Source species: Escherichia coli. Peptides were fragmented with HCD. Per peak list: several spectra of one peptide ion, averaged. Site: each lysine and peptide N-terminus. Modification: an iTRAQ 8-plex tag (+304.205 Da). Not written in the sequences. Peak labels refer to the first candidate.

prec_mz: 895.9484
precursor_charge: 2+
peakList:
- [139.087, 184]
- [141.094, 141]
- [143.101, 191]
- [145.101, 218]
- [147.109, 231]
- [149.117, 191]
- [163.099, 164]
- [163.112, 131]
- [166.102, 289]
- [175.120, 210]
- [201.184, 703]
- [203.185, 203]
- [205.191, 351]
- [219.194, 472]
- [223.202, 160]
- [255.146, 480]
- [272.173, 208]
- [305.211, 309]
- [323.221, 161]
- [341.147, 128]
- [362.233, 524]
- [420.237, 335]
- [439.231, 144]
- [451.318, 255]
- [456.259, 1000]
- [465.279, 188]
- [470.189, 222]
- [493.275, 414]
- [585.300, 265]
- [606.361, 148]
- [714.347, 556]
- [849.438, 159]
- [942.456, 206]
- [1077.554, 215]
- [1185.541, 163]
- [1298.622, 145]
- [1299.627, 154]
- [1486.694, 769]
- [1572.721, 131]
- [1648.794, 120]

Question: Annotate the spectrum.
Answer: y1 +R = 175.120, y2 +P = 272.173, y4 +PS = 456.259, y5 +E = 585.300, y6 +E = 714.347, y8 +LD = 942.456, y10 +NE = 1185.541, y11 +L = 1298.622, b1 +G = 362.233, b2 +M = 493.275, b3 +L = 606.361, b5 +NE = 849.438, b7 +LD = 1077.554, y2-NH3 = 255.146, y4-NH3 = 439.231, a2 = 465.279, whole tag = 305.211, y11 M+1 = 1299.627

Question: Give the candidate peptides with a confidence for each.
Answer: GMLNELDEEPSPR
Match probability: 99%